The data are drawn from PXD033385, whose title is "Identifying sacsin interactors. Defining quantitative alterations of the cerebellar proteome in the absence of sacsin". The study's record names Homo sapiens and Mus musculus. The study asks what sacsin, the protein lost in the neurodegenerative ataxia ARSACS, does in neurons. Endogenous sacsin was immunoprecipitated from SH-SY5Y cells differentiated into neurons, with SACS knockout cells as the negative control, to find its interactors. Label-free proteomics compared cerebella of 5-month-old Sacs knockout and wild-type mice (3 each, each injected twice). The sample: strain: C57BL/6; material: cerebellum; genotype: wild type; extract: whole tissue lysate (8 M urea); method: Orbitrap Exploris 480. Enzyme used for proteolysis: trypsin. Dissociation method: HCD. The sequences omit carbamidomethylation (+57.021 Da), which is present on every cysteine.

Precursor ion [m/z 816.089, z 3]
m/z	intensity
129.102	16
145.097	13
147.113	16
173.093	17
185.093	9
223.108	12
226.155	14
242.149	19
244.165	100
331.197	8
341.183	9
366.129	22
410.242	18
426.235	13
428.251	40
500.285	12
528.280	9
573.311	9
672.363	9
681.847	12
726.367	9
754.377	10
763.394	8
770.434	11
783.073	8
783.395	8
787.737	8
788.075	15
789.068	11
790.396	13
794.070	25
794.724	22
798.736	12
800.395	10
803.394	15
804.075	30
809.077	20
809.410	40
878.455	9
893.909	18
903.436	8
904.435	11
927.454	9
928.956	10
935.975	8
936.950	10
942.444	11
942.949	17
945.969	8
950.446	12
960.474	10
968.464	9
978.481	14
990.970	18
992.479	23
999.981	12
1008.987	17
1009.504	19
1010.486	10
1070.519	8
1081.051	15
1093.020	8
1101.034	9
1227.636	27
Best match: TAIGSFNGALSTVPVHEM[Oxidation]GTTVIK (confidence 25%) or TAIGSFNGALSTVPVH[Oxidation]EMGTTVIK (confidence 10%) or TAIGSFNGALSTVP[Oxidation]VHEMGTTVIK (confidence 5%) or anything else (confidence 60%)
Precursor neutral mass: 2445.245 Da
Peak assignments under the best match:
* 147.113 = y1+
* 1227.636 = y11+
* 878.455 = y17++
* 1081.051 = y21++
* 173.093 = b2+
* 129.102 = y1-H2O+
* 145.097 = a2+